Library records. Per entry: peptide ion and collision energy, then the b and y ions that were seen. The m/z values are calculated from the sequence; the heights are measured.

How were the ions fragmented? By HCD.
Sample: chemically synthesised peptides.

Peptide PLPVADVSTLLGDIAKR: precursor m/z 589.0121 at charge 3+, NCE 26
- 777.946(100.00) y15^2
- 211.144(17.26) b2
- 679.886(9.77) y13^2
- 659.383(5.21) y6
- 729.420(3.60) y14^2
- 772.468(3.25) y7
- 834.488(2.31) y16^2
- 1073.631(1.46) y10
- 644.367(1.37) y12^2
- 586.854(1.01) y11^2
- 602.362(0.84) y5
- 386.737(0.84) y7^2
- 487.335(0.82) y4
- 885.552(0.82) y8
- 986.599(0.69) y9
- 175.119(0.61) y1
- 374.251(0.59) y3
- 537.319(0.58) y10^2
- 330.195(0.48) y6^2
- 1358.764(0.40) y13
- 443.279(0.40) y8^2
- 308.197(0.39) b3
- 880.477(0.39) b9
- 593.329(0.38) b6
- 993.562(0.35) b10
- 1172.700(0.35) y11
- 407.265(0.35) b4
- 493.803(0.34) y9^2
- 244.171(0.29) y4^2
- 692.398(0.25) b7
- 303.214(0.24) y2
- 478.302(0.23) b5
- 1287.727(0.22) y12
- 301.685(0.11) y5^2
- 779.430(0.09) b8
- 1278.694(0.05) b13

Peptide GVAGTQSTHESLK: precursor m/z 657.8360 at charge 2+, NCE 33
- 579.791(100.00) y11^2
- 544.273(49.71) y10^2
- 801.410(49.27) y7
- 157.097(44.73) b2
- 1087.538(40.21) y10
- 929.469(33.74) y8
- 1158.575(33.45) y11
- 147.113(23.89) y1
- 515.762(23.21) y9^2
- 1030.516(20.50) y9
- 228.134(17.93) b3
- 347.229(17.10) y3
- 714.378(14.84) y6
- 613.330(10.82) y5
- 476.271(10.72) y4
- 465.238(9.22) y8^2
- 285.156(8.11) b4
- 968.443(8.00) b10
- 629.325(7.43) y12^2
- 260.197(7.04) y2
- 1168.559(6.69) b12
- 386.203(5.28) b5
- 839.401(4.98) b9

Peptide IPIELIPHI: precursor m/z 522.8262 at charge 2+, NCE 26
- 466.284(100.00) y8^2
- 366.214(21.92) y3
- 721.424(16.30) y6
- 211.144(15.03) b2
- 834.508(14.82) y7
- 457.279(14.69) b8^2
- 931.561(7.59) y8
- 592.382(5.55) y5
- 453.271(5.49) b4
- 566.355(5.44) b5
- 479.298(4.43) y4
- 679.439(3.78) b6
- 269.161(2.76) y2
- 324.228(2.57) b3
- 776.492(2.55) b7
- 417.758(2.17) y7^2
- 913.551(0.68) b8
- 132.102(0.63) y1

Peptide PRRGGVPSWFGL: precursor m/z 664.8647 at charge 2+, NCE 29
- 599.317(100.00) b11^2
- 570.807(51.07) b10^2
- 497.272(36.72) b9^2
- 706.356(31.69) y6
- 336.192(21.97) y3
- 132.102(16.76) y1
- 805.424(15.49) y7
- 623.374(14.03) b6
- 189.123(13.70) y2
- 616.338(11.13) y11^2
- 404.233(9.92) b8^2
- 410.262(8.93) b3
- 1075.568(8.83) y10
- 254.161(7.41) b2
- 993.538(6.24) b9
- 360.717(3.88) b7^2
- 522.271(3.86) y4

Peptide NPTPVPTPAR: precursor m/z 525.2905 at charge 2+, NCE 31
- 737.430(100.00) y7
- 541.309(45.48) y5
- 212.103(36.50) b2
- 313.151(12.56) b3
- 838.478(9.38) y8
- 369.219(6.30) y7^2
- 271.158(5.69) y5^2
- 419.743(5.26) y8^2
- 640.378(4.48) y6
- 343.209(2.53) y3
- 468.269(2.40) y9^2
- 175.119(1.83) y1
- 444.257(1.19) y4
- 509.272(1.10) b5
- 935.531(0.88) y9
- 320.692(0.40) y6^2

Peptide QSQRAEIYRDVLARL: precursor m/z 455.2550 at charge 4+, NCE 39
- 503.296(100.00) y8^2
- 359.240(66.36) y3
- 559.838(44.24) y9^2
- 472.324(35.69) y4
- 563.985(26.51) y14^3
- 686.420(22.61) y6
- 571.393(21.78) y5
- 659.878(14.45) y11^2
- 132.102(14.06) y1
- 492.288(14.05) y12^3
- 624.359(12.56) y10^2
- 534.974(9.50) y13^3
- 216.098(8.45) b2
- 288.203(5.98) y2
- 421.764(5.90) y7^2
- 378.200(5.58) b9^3
- 571.295(4.93) b5
- 510.939(2.79) b13^3
- 562.973(1.75) b14^3
- 730.386(1.69) b12^2
- 236.666(0.94) y4^2